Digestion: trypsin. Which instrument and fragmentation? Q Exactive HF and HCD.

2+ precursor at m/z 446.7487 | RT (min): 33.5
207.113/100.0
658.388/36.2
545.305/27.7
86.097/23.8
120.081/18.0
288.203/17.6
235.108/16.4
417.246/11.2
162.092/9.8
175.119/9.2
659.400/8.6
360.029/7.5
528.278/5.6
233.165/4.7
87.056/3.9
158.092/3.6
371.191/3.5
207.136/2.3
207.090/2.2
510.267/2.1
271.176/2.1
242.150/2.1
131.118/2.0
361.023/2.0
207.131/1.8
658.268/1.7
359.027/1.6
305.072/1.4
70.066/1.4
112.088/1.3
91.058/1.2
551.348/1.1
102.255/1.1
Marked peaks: Imm-L/I (86.097) | Imm-R-NH3 (112.088) | Imm-F (120.081) | y1-NH3+ (158.092) | y1+ (175.119) | a2+ (207.113) | b2+ (235.108) | internal LQ (242.150) | y2-NH3+ (271.176) | y2+ (288.203) | internal LQE (371.191) | y3+ (417.246) | y4-NH3+ (528.278) | y4+ (545.305) | y5+ (658.388)
Interpretation: SFLQELR 0.98
Modifications: none
Elemental formula: C40H65N11O12
Backbone bonds with an ion: 5 of 6
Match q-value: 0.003
Order not shown by the fragments: S1-F2